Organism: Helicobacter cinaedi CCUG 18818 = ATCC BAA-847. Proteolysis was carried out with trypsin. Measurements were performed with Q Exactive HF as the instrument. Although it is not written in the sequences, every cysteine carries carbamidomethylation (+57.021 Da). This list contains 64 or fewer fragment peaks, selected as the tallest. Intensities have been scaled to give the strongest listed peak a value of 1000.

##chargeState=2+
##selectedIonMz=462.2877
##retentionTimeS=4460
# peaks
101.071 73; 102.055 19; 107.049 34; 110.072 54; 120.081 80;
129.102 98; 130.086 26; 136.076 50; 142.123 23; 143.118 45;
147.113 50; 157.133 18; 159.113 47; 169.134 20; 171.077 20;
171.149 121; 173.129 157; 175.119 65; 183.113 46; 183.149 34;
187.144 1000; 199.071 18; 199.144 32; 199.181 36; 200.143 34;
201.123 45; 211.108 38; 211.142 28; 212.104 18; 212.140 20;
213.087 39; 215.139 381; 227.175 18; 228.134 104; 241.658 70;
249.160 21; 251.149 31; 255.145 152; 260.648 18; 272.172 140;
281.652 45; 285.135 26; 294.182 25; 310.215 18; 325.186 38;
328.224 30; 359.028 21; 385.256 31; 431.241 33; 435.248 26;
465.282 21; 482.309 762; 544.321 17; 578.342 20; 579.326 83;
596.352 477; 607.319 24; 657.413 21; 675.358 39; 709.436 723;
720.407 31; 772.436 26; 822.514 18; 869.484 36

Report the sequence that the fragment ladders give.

Given a precursor m/z of 462.2877 and a charge of 2+, the neutral mass equals 922.561 Da.

Reading from the C-terminal end, the y series starts at water plus a proton (19.018):
y1 175.119: +156.101 = R
y2 272.172: +97.053 = P
y3 385.256: +113.084 = L/I
y4 482.309: +97.053 = P
y5 596.352: +114.043 = N
y6 709.436: +113.084 = L/I
y7 822.514: +113.078 = L/I
Delta mass, final y ion to intact peptide (MH+): 101.05 = T

The b series is read from the N-terminus and starts from a proton (1.007):
b2 215.139: +214.132 = perhaps L/I + T (order unknown)
b3 328.224: +113.085 = L/I

The match is TLLNPLPR (calculated mass 922.560 Da). The masses do not tell L from I, so that choice is not read from the ladders.

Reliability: confident
Labelled peaks: 175.12 is y1, 272.17 is y2, 385.26 is y3, 482.31 is y4, 241.66 is y4^2, 596.35 is y5, 709.44 is y6, 822.51 is y7, 215.14 is b2, 328.22 is b3, 255.15 is y2-17, 465.28 is y4-17, 579.33 is y5-17, 310.22 is b3-18, 187.14 is a2, 183.15 is internal-PL-28, 199.18 is internal-LL-28, 211.14 is internal-PL, 212.10 is internal-NP, 227.18 is internal-LL, 228.13 is internal-LN, 325.19 is internal-LNP
Further peaks fit a co-eluting peptide: TVESTPDIIHFK [z=3] - 147.11 is y1, 201.12 is b2, 294.18 is y2, 431.24 is y3, 544.32 is y4, 657.41 is y5, 772.44 is y6, 869.48 is y7